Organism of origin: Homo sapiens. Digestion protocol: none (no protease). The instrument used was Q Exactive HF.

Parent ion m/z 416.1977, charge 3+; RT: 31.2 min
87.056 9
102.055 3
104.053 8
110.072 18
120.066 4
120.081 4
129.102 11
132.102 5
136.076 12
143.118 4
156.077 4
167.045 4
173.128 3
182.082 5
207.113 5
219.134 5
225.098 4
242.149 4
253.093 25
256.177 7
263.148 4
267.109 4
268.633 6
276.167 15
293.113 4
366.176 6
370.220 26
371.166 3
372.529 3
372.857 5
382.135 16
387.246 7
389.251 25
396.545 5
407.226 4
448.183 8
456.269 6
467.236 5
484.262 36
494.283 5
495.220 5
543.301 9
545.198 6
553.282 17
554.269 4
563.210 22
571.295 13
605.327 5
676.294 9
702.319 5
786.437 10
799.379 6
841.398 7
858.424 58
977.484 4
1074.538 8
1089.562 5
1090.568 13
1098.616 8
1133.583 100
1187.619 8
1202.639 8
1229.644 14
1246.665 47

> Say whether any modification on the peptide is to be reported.
The answer is no.

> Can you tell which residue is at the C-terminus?
Y (tyrosine).

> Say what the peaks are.
182.082	y1 +Y
448.183	y3 +HE
563.210	y4 +D
676.294	y5 +L
256.177	b2 +RV
370.220	b3 +N
484.262	b4 +N
571.295	b5 +S
293.113	y2-18
545.198	y4-18
120.081	b2-17^2+
467.236	b4-17
553.282	b5-18
554.269	b5-17
456.269	a4
543.301	a5
366.176	int(LDH)
382.135	int(DHE)
495.220	int(LDHE)
87.056	immonium N
102.055	immonium E
110.072	immonium H
136.076	immonium Y

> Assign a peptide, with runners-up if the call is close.
RVNNSLDHEY
Confidence: secure, 99%

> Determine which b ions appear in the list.
b2, b3, b4 and b5.

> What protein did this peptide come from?
Phospholipase A and acyltransferase 4 (PLAAT4, Q9UL19), residues 75 to 84.

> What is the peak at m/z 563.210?
m/z 563.210 is y4: the last 4 residues (DHEY), charge 1+.